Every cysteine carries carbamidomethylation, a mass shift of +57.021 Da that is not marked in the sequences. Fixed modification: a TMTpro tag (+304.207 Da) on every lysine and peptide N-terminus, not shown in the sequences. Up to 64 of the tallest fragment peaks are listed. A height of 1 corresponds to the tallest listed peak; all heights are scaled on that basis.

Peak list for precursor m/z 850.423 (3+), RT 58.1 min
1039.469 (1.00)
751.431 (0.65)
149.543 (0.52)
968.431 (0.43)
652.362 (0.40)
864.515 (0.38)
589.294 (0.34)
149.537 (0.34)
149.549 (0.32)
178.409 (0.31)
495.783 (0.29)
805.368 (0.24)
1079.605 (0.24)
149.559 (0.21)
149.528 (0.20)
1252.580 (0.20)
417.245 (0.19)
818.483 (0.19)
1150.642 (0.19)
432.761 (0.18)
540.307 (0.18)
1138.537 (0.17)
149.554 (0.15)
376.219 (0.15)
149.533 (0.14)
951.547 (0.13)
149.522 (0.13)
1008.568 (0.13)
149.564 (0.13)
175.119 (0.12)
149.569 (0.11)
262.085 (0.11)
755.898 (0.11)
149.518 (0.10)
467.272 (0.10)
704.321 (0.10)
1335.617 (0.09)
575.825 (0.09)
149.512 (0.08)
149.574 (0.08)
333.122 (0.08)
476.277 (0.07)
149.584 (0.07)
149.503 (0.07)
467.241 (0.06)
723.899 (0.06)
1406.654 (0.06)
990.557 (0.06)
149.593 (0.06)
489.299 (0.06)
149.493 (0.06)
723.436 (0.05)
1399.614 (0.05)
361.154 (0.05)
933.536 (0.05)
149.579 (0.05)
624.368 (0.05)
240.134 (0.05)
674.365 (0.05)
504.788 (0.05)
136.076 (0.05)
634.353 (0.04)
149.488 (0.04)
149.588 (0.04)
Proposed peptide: PSYVLSGAAM(ox)NVAYTDGDLER (prob. 99%)
Monoisotopic mass: 2548.2440 Da; Matched intensity: 54%; Backbone bonds with an ion: 17 of 20; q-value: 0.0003; Protein: Multifunctional protein CAD (CAD, P27708); Residues: 1089-1109; Neutral mass: 2548.247 Da; Order not fixed by the main ion series: P1-S2, G17-D18, L19-E20
Fragment assignments: immonium Y 136.076; y1 175.119; int(M(ox)N) 262.085; int(AM(ox)N) 333.122; int(M(ox)NV) 361.154; y3 417.245; b2 489.299; y5 589.294; a3 624.368; b3-H2O 634.353; b3 652.362; y6 704.321; a4 723.436; b4 751.431; y7 805.368; b5 864.515; b6-H2O 933.536; b6 951.547; y8 968.431; b7-H2O 990.557; b7 1008.568; y9 1039.469; b8 1079.605; y10 1138.537; b9 1150.642; y11 1252.580; y12-CH4SO 1335.617; y12 1399.614; y13-CH4SO 1406.654

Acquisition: Derived from Homo sapiens. Sample details: strain: HCT116; material: cell lysate; extract: soluble fraction after 48-58 °C heat gradient; multiplexed treatments: water control, O-acetyl-ADP-ribose, ADP-ribose, nicotinamide, NAD, AMP (1 mM each). Enzyme: trypsin. Note that the data were acquired on Orbitrap Fusion Lumos with HCD fragmentation.